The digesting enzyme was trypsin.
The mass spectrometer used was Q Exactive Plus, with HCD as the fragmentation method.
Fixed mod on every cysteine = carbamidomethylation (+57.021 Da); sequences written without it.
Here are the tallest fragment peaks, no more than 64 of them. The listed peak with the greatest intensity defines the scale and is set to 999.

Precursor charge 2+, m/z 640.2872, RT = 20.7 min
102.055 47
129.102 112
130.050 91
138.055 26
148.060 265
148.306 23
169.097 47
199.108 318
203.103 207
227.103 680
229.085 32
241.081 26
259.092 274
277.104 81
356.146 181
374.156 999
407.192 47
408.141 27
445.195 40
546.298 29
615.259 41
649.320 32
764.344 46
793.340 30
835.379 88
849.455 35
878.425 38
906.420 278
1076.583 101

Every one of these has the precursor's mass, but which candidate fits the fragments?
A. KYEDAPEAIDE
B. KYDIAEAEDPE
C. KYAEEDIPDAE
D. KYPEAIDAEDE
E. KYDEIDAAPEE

Answer E: KYDEIDAAPEE. The b and y ion matches total 1 for A, 2 for B, 1 for C, 1 for D and 9 for E.

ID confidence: very strong, 99%
Fragment assignments:
148.06 → y1
277.10 → y2
374.16 → y3
445.20 → y4
407.19 → b3
649.32 → b5
764.34 → b6
835.38 → b7
906.42 → b8
130.05 → y1-H2O
259.09 → y2-H2O
356.15 → y3-H2O
878.43 → a8
169.10 → internal AP
199.11 → internal PE-CO
227.10 → internal PE
408.14 → internal YDE
102.06 → imm. E